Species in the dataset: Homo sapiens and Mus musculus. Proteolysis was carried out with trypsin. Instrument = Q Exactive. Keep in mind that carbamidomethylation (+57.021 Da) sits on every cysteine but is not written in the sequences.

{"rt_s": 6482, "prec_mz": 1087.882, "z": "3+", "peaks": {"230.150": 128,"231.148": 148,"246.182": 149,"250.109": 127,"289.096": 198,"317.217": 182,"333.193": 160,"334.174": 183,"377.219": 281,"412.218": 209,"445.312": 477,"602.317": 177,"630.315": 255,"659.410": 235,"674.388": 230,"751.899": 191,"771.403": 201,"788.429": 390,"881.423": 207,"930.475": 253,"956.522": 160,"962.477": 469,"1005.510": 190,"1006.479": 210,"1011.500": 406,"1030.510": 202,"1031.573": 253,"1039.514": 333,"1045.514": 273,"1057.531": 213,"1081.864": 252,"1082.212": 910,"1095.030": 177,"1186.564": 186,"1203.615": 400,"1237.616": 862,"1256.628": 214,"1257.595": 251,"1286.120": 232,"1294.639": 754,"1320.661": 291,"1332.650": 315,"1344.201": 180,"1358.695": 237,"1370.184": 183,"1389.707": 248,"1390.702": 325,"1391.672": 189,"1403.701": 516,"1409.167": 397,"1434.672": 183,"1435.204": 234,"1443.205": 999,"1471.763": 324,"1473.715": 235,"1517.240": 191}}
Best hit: KTFPTVNPSTGEVICQVAEGDKEDVDKAVK
Est. probability: 0.99
Runners-up: none found
Modifications: only the fixed ones | Molecular formula: C140H229N37O50S | Monoisotopic mass: 3260.6235 Da | Intensity explained: 67% | Backbone bonds with an ion: 17 of 29 | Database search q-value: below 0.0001 | Protein's organism: Homo sapiens | Measured neutral mass: 3260.624 Da | Order not shown by the fragments: K1-T2, P4-V6, P8-T10, G11-E12, C15-Q16, G20-D21, K22-D24, V25-D26, V29-K30
Labelled peaks: y2 = 246.182, y3 = 317.217, y4 = 445.312, y6 = 659.410, y9 = 1031.573, y11 = 1203.615, y11++ = 602.317, y12 = 1332.650, y13 = 1403.701, y14++ = 751.899, y20++ = 1095.030, y23++ = 1237.616, y24++ = 1294.639, y27++ = 1443.205, y27+++ = 962.477, y28+++ = 1011.500, b2 = 230.150, b3 = 377.219, b6 = 674.388, b7 = 788.429, b12++ = 630.315, b13 = 1358.695, b14 = 1471.763, b26++ = 1409.167, y19-H2O++ = 1057.531, y24-NH3++ = 1286.120, b7-NH3 = 771.403, precursor-H2O+++ = 1081.864, precursor-NH3+++ = 1082.212, int. CQ = 289.096, int. PTVN = 412.218